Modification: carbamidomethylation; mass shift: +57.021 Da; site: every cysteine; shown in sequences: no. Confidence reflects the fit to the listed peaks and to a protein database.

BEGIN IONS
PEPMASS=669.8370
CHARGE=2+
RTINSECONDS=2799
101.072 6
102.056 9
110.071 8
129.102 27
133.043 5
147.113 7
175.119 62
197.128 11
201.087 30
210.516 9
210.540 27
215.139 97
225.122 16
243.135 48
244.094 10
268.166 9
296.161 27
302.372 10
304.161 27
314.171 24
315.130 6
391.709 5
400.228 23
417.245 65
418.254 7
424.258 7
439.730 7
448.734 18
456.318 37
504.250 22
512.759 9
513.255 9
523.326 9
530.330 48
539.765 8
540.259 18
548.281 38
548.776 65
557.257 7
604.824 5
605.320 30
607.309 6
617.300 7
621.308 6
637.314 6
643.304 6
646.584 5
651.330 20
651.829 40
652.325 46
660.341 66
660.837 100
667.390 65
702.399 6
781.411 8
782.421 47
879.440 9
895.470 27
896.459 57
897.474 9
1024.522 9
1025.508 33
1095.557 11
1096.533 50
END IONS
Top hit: ELAENN[Deamidated]HILER
Confidence: 0.99
PTMs: deamidation on N6
Chemical formula: C56H91N17O21
Calculated mass: 1337.6575 Da
Matched intensity: 66%
Bond coverage: 10 of 10
From protein: Serine/threonine-protein kinase TBK1 (TBK1, Q9UHD2)
Residues: 703-713
Measured neutral mass: 1337.659 Da
Order not fixed by the main ion series: none
What each peak is: 102.056 [a1], 110.071 [immonium H], 175.119 [y1], 201.087 [internal-AE], 215.139 [a2], 225.122 [b2-H2O], 243.135 [b2], 244.094 [internal-EN], 296.161 [b3-H2O], 304.161 [y2], 314.171 [b3], 315.130 [internal-AEN], 391.709 [y6++], 417.245 [y3], 439.730 [y7-H2O++], 448.734 [y7++], 504.250 [y8-H2O++], 513.255 [y8++], 530.330 [y4], 539.765 [y9-H2O++], 540.259 [y9-NH3++], 548.776 [y9++], 557.257 [b5], 605.320 [y10++], 660.837 [prec-H2O++], 667.390 [y5], 782.421 [y6], 879.440 [y7-NH3], 896.459 [y7], 1025.508 [y8], 1096.533 [y9]

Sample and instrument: The sample comes from Homo sapiens. Digestion enzyme: trypsin. Fragmentation | HCD.